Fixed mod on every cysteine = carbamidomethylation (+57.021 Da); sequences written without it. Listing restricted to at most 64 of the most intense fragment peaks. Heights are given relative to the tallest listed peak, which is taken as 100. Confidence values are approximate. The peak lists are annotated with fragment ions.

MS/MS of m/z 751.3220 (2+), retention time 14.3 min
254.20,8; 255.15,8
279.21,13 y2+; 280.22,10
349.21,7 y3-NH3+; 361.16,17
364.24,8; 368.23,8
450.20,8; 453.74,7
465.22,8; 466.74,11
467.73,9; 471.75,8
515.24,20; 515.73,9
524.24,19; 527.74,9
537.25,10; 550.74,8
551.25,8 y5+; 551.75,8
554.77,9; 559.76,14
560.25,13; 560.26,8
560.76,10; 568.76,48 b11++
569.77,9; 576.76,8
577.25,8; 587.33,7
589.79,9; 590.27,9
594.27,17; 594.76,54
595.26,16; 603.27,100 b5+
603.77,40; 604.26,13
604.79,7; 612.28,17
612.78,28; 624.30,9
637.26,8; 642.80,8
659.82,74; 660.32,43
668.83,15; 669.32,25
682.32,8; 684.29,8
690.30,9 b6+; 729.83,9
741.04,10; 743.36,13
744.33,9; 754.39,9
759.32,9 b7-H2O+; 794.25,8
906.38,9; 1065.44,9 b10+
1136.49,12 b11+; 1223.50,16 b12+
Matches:
  SDDRESSSSNASLF [high]
Monoisotopic mass: 1500.6328 Da
Matched intensity: 24%
Cleavages seen: 6 of 13
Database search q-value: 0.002
Precursor neutral mass: 1500.629 Da
Order not fixed by the main ion series: S1-E5, L13-F14

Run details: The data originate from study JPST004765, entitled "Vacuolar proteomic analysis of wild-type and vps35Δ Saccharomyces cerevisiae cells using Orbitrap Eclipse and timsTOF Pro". In terms of species, the sample is from Saccharomyces cerevisiae. The sample: strain: BY4741; material: isolated vacuoles; genotype: vps35 deletion; time: stationary phase. Proteins were digested with trypsin. The fragment scans are low resolution (about ±0.5 m/z).